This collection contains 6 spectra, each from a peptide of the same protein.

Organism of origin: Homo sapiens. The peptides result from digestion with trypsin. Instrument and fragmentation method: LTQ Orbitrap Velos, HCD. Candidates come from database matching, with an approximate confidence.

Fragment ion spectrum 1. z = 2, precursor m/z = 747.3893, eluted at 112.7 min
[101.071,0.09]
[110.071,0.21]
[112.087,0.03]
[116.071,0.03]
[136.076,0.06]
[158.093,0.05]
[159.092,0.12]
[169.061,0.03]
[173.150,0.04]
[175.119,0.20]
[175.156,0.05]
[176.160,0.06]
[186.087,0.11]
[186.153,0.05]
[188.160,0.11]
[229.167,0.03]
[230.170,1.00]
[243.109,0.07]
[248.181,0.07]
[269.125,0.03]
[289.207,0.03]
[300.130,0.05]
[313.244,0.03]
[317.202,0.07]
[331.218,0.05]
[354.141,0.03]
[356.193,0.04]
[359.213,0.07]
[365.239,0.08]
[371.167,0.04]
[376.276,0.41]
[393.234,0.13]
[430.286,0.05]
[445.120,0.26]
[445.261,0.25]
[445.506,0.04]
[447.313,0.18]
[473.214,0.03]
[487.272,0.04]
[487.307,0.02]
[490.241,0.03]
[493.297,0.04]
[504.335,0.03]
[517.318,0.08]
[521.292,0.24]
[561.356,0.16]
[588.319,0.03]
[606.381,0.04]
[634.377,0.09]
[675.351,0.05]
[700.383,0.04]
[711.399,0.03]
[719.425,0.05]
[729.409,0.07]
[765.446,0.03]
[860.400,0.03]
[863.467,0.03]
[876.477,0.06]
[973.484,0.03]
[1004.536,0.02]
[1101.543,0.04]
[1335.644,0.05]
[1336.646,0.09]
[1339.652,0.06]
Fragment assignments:
175.119: y1
490.241: y3
860.400: y6
973.484: y7
1101.543: y8
393.234: b1
521.292: b2
634.377: b3
876.477: b5
1004.536: b6
158.093: y1-NH3
473.214: y3-NH3
365.239: a1
493.297: a2
606.381: a3
356.193: int QIN
371.167: int NQQ
101.071: imm(Q)
112.087: imm(R-NH3)
136.076: imm(Y)
159.092: imm(W)
230.170: intact tag
Peptide call: [TMT6plex]-YQINQQWER (99%)

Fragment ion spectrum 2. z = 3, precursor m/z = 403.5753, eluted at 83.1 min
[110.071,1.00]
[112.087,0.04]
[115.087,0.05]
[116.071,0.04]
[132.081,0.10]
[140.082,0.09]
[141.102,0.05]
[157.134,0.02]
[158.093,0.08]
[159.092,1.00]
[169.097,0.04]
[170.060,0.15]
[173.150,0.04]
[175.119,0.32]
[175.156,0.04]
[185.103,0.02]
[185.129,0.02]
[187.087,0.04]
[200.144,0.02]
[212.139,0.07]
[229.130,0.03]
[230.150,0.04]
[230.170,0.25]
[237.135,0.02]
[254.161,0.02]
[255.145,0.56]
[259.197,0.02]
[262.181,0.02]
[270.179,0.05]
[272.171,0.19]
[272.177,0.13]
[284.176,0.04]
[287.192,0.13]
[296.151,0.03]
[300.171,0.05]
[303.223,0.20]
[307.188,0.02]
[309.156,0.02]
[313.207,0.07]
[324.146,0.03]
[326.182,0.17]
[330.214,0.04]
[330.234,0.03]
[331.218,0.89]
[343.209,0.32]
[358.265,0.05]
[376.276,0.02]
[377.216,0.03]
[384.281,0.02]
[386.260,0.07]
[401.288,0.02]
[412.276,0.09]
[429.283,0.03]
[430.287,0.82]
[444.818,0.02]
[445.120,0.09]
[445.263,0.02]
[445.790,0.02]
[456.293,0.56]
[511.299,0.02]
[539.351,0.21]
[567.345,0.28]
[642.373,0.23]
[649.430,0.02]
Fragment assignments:
175.119: y1
272.171: y2
343.209: y3
456.293: y4
642.373: y5
331.218: b1
430.287: b2
567.345: b3
284.176: b3++
377.216: b4++
158.093: y1-NH3
254.161: y2-H2O
255.145: y2-NH3
326.182: y3-NH3
412.276: b2-H2O
303.223: a1
539.351: a3
141.102: int AP-CO
157.134: int IA-CO
169.097: int AP
185.129: int IA
237.135: int VH
272.177: int WI-CO
296.151: int HW-CO
300.171: int WI
324.146: int HW
110.071: imm(H)
112.087: imm(R-NH3)
159.092: imm(W)
230.170: intact tag
Peptide call: [TMT6plex]-TVHWIAPR (99%)

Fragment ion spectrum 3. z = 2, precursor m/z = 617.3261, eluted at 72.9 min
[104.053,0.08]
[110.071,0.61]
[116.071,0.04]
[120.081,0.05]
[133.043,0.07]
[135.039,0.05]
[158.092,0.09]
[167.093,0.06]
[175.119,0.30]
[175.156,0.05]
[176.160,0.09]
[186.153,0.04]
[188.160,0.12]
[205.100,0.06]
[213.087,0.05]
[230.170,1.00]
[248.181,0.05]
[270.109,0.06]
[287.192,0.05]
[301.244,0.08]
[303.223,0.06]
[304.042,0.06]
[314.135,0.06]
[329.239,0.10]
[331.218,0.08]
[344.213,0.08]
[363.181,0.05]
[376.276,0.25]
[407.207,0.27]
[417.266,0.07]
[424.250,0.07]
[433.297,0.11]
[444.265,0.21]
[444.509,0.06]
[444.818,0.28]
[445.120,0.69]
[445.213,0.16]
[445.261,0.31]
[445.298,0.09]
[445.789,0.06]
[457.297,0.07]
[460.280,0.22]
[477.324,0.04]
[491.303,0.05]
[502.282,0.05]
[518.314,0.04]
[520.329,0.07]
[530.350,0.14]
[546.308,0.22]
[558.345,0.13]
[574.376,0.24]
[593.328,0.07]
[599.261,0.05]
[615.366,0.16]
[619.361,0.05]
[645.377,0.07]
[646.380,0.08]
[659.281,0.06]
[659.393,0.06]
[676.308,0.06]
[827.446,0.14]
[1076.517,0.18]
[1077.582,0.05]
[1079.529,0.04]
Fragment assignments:
175.119: y1
407.207: y3
676.308: y6
331.218: b1
445.261: b2
558.345: b3
615.366: b4
827.446: b6
158.092: y1-NH3
659.281: y6-NH3
303.223: a1
417.266: a2
530.350: a3
270.109: int GPD
314.135: int PDT
104.053: imm(M)
230.170: intact tag
Peptide call: [TMT6plex]-TNIGPDTMR (99%)

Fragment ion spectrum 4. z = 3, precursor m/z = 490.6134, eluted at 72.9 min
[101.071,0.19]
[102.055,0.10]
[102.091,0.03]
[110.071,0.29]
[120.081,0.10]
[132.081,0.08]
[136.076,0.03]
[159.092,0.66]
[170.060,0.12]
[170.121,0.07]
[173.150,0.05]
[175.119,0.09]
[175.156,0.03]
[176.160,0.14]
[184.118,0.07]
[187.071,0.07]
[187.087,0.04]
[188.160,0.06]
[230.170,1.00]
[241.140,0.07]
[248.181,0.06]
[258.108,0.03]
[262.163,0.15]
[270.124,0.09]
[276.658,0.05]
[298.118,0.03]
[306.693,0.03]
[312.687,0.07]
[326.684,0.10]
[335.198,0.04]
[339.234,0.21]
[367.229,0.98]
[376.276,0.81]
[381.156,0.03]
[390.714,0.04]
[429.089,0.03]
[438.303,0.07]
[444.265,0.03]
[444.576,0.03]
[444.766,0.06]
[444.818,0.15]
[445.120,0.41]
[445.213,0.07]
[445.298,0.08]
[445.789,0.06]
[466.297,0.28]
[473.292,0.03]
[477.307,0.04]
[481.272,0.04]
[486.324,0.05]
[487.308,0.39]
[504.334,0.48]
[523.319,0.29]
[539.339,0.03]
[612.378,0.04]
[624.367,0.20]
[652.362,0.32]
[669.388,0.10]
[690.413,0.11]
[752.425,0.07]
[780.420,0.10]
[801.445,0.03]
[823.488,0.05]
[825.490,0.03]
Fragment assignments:
376.276: y1
504.334: y2
690.413: y3
367.229: b1
184.118: b1++
466.297: b2
523.319: b3
262.163: b3++
652.362: b4
326.684: b4++
780.420: b5
390.714: b5++
486.324: y2-H2O
487.308: y2-NH3
801.445: y4-NH3
339.234: a1
438.303: a2
624.367: a4
752.425: a5
187.071: int GE
258.108: int EQ
101.071: imm(Q)
102.055: imm(E)
110.071: imm(H)
159.092: imm(W)
230.170: intact tag
Peptide call: [TMT6plex]-HVGEQWQK[TMT6plex] (99%)

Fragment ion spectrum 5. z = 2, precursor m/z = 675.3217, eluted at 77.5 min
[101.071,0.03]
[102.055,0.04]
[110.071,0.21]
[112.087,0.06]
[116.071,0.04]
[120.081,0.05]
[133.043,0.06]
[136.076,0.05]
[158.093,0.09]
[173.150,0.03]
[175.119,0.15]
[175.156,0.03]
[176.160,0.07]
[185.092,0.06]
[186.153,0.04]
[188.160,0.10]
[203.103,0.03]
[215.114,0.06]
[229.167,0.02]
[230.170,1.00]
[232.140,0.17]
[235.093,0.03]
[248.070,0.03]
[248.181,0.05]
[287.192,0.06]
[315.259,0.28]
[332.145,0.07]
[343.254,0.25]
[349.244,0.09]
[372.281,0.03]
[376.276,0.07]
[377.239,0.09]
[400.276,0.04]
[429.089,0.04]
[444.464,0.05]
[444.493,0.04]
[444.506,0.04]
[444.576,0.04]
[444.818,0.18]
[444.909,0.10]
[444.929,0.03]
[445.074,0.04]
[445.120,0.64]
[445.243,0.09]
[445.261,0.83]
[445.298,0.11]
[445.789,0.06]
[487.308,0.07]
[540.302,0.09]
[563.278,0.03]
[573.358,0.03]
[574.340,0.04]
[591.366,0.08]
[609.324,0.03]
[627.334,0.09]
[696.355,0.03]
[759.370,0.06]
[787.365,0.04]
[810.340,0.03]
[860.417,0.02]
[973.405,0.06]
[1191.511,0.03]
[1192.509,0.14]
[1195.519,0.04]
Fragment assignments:
175.119: y1
232.140: y2
563.278: y5
810.340: y7
973.405: y8
377.239: b1
540.302: b2
627.334: b3
787.365: b4
158.093: y1-NH3
215.114: y2-NH3
609.324: b3-H2O
349.244: a1
759.370: a4
102.055: imm(E)
112.087: imm(R-NH3)
120.081: imm(F)
133.043: imm(C(cam))
136.076: imm(Y)
230.170: intact tag
Peptide call: [TMT6plex]-FYSC[Carbamidomethyl]TTEGR (99%)

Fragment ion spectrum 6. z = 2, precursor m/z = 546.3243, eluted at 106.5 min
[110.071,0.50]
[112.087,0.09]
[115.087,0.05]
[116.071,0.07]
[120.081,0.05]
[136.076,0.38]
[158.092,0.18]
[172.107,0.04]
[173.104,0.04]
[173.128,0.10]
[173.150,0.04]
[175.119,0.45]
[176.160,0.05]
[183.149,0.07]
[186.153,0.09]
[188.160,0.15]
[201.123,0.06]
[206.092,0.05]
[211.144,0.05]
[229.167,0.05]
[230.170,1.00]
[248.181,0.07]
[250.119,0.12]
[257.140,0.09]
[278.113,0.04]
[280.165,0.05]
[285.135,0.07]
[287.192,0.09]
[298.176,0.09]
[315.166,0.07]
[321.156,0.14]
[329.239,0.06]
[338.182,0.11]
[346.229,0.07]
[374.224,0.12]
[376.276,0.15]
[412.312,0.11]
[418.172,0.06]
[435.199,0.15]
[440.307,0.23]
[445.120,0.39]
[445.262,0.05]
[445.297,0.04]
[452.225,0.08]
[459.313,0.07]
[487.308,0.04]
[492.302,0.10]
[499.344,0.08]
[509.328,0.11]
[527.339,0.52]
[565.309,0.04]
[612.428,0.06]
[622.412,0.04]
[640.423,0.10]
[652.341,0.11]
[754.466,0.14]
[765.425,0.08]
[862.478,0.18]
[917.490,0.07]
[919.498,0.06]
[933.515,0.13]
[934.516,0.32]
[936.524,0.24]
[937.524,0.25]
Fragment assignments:
175.119: y1
338.182: y2
452.225: y3
565.309: y4
652.341: y5
765.425: y6
440.307: b2
527.339: b3
640.423: b4
754.466: b5
158.092: y1-NH3
321.156: y2-NH3
435.199: y3-NH3
509.328: b3-H2O
622.412: b4-H2O
412.312: a2
499.344: a3
612.428: a4
315.166: int SIN
112.087: imm(R-NH3)
136.076: imm(Y)
230.170: intact tag
Peptide call: [TMT6plex]-PISINYR (99%)

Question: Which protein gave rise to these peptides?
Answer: Fibronectin (FN1, P02751).